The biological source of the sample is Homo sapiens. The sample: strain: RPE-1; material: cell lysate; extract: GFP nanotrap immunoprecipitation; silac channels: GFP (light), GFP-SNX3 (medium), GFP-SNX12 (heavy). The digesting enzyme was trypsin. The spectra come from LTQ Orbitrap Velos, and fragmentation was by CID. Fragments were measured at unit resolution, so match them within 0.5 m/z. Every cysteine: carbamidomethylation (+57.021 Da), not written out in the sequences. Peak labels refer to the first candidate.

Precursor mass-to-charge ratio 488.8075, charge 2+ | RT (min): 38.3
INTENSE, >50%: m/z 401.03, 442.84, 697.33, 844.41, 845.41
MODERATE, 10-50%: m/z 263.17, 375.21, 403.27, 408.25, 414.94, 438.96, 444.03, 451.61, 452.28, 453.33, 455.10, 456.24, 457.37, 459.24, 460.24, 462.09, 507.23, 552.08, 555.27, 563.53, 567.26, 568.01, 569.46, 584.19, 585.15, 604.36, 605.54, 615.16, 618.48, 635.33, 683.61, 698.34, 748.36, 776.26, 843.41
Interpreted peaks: y4 (456.24), y5 +Q (584.19), y6 +I (697.33), y7 +F (844.41), y5-NH3 (567.26), b2-NH3 (263.17), b3-H2O (375.21), b5-H2O (604.36), y6+i (698.34), y7+i (845.41)
First choice: K[Label:2H(4)]FIQTFGK[Label:2H(4)]
Confidence in the match: 99%
Modifications: a SILAC label on K1 and a SILAC label on K8
Monoisotopic mass: 975.5993 Da
Share of listed intensity explained: 38%
Backbone bonds with an ion: 4 of 7
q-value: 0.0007
Organism: Homo sapiens
Residues the ladder does not order: T5-K8